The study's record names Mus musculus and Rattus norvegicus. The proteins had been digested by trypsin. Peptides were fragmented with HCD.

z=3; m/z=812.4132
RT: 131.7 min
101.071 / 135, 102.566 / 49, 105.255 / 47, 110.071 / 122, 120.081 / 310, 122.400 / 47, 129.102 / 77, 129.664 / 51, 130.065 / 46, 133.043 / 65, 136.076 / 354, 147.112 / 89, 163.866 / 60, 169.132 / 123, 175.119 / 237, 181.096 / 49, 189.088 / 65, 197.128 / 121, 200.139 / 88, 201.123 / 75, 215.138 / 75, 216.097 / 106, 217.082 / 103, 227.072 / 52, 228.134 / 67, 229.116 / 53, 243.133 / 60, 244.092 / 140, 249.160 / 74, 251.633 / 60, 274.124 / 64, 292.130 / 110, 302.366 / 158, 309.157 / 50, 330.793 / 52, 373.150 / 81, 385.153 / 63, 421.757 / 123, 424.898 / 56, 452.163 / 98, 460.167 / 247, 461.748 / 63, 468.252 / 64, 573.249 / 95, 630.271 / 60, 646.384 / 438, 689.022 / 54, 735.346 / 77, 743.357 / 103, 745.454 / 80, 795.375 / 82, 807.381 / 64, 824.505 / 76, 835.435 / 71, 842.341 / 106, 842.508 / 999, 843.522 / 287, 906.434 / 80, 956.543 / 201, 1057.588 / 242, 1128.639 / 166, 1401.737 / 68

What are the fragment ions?
y1 +R 175.119
y6 646.384
y7 +V 745.454
y8 +P 842.508
y8^2 421.757
y9 +N 956.543
y10 +T 1057.588
y11 +A 1128.639
y13 +C[Carbamidomethyl]L 1401.737
b2 +TD 217.082
b4 +QD 460.167
b5 +I 573.249
b6 +G 630.271
b7 +I 743.357
y8-18 824.505
a2 189.088
internal PV-28 169.132
internal PV 197.128
internal LS 201.123
internal TI 215.138
internal TN 216.097
internal DI 229.116
internal DQ 244.092
internal C[Carbamidomethyl]L 274.124
internal YQ 292.130
internal YQC[Carbamidomethyl] 452.163
Q immonium 101.071
C(cam) immonium 133.043
Y immonium 136.076
y8 isotope 843.522

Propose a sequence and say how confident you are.
TDQDIGIYQC[Carbamidomethyl]LATNPVGTILSR (confident, 99%)

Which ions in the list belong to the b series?
b2, b4, b5, b6 and b7.

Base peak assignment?
The signal at m/z 842.508 is annotated y8: the last 8 residues (PVGTILSR), charge 1+.